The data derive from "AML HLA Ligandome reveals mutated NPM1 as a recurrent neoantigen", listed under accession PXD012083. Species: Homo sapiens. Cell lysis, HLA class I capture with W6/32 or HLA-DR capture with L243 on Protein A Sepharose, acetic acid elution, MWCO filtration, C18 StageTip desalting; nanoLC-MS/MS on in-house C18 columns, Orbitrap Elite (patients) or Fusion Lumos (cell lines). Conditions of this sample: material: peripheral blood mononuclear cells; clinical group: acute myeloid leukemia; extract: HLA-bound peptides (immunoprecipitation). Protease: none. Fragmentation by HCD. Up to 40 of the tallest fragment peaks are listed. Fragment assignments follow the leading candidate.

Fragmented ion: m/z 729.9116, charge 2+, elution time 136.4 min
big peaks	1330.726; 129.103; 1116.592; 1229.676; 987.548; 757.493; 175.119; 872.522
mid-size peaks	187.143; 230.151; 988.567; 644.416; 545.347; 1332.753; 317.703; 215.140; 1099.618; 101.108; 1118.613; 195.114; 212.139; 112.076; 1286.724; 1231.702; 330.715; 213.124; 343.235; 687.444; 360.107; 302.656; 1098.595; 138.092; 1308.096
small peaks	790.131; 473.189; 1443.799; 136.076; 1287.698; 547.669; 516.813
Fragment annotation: y(1) +R at 175.119, y(5) at 545.347, y(6) +V at 644.416, y(7) +L at 757.493, y(8) +D at 872.522, y(9) +D at 987.548, y(10) +E at 1116.592, y(11) +I at 1229.676, y(12) +T at 1330.726, b(2) +KT at 230.151, b(3) +I at 343.235, b(2)-H2O at 212.139, b(2)-NH3 at 213.124, a(1) at 101.108, internal TI-CO at 187.143, internal TI at 215.140, internal EDD at 360.107, internal IEDD at 473.189
ID: KTIEDDLVSALVR
How sure: high, 99%
Modified residues: none
Elemental formula: C63H111N17O22
Mass error: -0.2 ppm
Backbone bonds with an ion: 9 of 12
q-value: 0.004
Measured neutral mass: 1457.809 Da
Order not fixed by the main ion series: S9-V12